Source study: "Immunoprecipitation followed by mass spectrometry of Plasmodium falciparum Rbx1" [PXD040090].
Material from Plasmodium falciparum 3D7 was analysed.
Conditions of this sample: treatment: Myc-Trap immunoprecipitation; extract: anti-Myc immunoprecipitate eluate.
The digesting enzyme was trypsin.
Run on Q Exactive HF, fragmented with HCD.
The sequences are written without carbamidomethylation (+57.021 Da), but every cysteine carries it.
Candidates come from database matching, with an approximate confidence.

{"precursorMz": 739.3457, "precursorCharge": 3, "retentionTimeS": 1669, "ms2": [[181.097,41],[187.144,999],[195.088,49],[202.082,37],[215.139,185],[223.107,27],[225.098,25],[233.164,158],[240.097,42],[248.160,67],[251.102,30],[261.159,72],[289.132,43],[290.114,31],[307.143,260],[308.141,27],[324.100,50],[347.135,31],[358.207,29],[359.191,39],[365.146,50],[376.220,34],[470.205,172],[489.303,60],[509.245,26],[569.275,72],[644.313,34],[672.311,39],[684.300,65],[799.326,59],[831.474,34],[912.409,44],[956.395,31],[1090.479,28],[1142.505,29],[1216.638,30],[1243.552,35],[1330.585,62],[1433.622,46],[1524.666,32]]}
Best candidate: TLYSNIGHSTTELDDVYCK
Posterior probability: 0.99
Also possible: none
Formula: C95H146N24O35S
Mass error: +2.2 ppm
Intensity explained: 74%
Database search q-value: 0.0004
Cleavage: one end was not made by the enzyme
Order not shown by the fragments: T1-L2, Y3-I6, G7-H8, T11-E12, C18-K19
Labelled peaks: 187.144 a_2; 195.088 int GH; 202.082 int SN; 215.139 b_2; 223.107 int YS-CO; 225.098 int HS; 251.102 int YS; 289.132 y_2-H2O; 290.114 y_2-NH3; 307.143 y_2; 324.100 int YC; 347.135 int YSN-H2O; 365.146 int YSN; 470.205 y_3; 569.275 y_4; 684.300 y_5; 799.326 y_6; 912.409 y_7; 1142.505 y_9; 1243.552 y_10; 1330.585 y_11; 1524.666 y_13